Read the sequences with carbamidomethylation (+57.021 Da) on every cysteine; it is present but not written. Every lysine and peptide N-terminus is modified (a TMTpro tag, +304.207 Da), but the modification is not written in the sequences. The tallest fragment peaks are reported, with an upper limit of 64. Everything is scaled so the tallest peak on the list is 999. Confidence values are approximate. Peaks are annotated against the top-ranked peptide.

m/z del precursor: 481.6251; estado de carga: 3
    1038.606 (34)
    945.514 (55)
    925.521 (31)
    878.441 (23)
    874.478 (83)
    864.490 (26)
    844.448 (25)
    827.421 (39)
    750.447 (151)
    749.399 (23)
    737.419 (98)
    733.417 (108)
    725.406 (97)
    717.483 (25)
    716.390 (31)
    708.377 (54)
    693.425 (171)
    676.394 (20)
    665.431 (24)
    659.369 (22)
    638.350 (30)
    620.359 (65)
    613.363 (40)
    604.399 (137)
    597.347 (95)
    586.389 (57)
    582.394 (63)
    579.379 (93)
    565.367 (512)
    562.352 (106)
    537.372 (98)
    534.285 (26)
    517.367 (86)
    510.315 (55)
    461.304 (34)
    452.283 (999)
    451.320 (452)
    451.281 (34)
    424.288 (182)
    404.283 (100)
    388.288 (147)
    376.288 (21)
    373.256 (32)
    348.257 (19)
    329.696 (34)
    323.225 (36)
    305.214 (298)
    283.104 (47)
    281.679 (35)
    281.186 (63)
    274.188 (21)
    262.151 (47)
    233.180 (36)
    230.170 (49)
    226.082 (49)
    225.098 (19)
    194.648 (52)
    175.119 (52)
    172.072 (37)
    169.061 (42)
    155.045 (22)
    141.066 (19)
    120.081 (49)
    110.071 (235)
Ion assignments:
* 120.081 = imm(F)
* 172.072 = GN internal
* 281.679 = y2-NH3^2
* 305.214 = intact tag
* 424.288 = a1
* 451.320 = y1
* 452.283 = b1
* 537.372 = a2
* 562.352 = y2-NH3
* 565.367 = b2
* 579.379 = y2
* 665.431 = a3
* 676.394 = b3-NH3
* 693.425 = b3
* 733.417 = b4-NH3
* 750.447 = b4
* 864.490 = b5
First choice: FIQGNQK
Estimated confidence: 0.99
Modifications: only the fixed ones
Chemical formula: C53[13C]14H109N13[15N]4O17
Monoisotopic mass: 1441.8538 Da
Intensity explained: 57%
Bond coverage: 6 of 6
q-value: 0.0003
Source protein: Unconventional myosin-Ib (Myo1b, Q05096)
Position in protein: 1110-1116
Species: Rattus norvegicus
Precursor neutral mass: 1441.853 Da
Probably mixed in: VLSIQSHVVR (3+, m/z 481.30): y1 175.119, y2 274.188, y3 373.256, y4 510.315, b2 517.367, y5 597.347, b3 604.399, b4 717.483, y6 725.406, y8 925.521, y9 1038.606

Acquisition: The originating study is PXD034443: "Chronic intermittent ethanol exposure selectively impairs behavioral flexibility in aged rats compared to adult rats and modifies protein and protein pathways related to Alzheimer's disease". The sample derives from Rattus norvegicus. The sample: material: hippocampus; time: aged (70 weeks old at start); tmt mix: ethanol gavage and water gavage rats; fraction: 15. The protein sample was treated with trypsin for digestion. For these measurements the instrument was Q Exactive HF.